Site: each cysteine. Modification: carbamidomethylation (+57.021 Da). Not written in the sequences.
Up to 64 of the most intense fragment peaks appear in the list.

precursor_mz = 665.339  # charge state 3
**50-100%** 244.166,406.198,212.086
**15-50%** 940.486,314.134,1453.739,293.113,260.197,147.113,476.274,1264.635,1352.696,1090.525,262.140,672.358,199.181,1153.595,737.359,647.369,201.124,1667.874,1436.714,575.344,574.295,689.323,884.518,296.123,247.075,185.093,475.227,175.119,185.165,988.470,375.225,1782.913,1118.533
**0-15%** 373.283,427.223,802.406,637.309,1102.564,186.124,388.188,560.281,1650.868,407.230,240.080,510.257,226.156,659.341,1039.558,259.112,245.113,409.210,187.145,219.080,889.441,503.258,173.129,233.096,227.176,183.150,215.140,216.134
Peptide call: IPDTLTAQNVNNHVTLDK picked at isotope +1
Probability correct: 90%
Chemical formula: C85H141N25O30
Theoretical neutral mass: 1992.0276 Da
Bonds covered: 13 of 17
Protein: Uncharacterized protein (SMACR_06292, A0A8S8ZWH9)
Residues: 90-107
Organism: Sordaria macrospora
Precursor neutral mass: 1992.995 Da (M+1 peak)
What each peak is:
- 940.486: y8
- 314.134: int(PDT)
- 1453.739: y13
- 147.113: y1
- 476.274: y4
- 1352.696: y12
- 262.140: y2
- 1153.595: y10
- 1667.874: y15
- 1436.714: y13-NH3
- 575.344: y5
- 296.123: int(PDT-H2O)
- 375.225: y3
- 1782.913: y16
- 427.223: b4
- 659.341: precursor-NH3+++
- 1039.558: y9
- 245.113: y2-NH3
- 409.210: b4-H2O
- 183.150: a2

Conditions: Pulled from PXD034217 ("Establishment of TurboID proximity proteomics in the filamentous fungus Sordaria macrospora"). Sample organism: Sordaria macrospora. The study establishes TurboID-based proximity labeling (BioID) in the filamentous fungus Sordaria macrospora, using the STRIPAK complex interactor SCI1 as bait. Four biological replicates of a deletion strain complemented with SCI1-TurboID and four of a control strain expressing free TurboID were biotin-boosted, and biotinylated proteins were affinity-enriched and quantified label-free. Mycelium ground in liquid nitrogen, lysed, SDS-denatured; biotinylated proteins enriched on Strep-Tactin Sepharose, short SDS-PAGE, in-gel trypsin digest, C18 StageTips; nanoLC C18 50 cm, Q Exactive HF, HCD, label-free quantification (MaxQuant). Sample conditions: material: mycelium; medium: Sordaria Westergaard's medium with 50 nM biotin and 40 mg/L arginine; time: 4 days growth; treatment: biotin boost 10 µM, 30 min; extract: biotin affinity purification (Strep-Tactin). Cleavage enzyme: trypsin. The instrument in this experiment was Q Exactive HF. Fragments with a clear isotope pattern were recalculated as singly charged ions.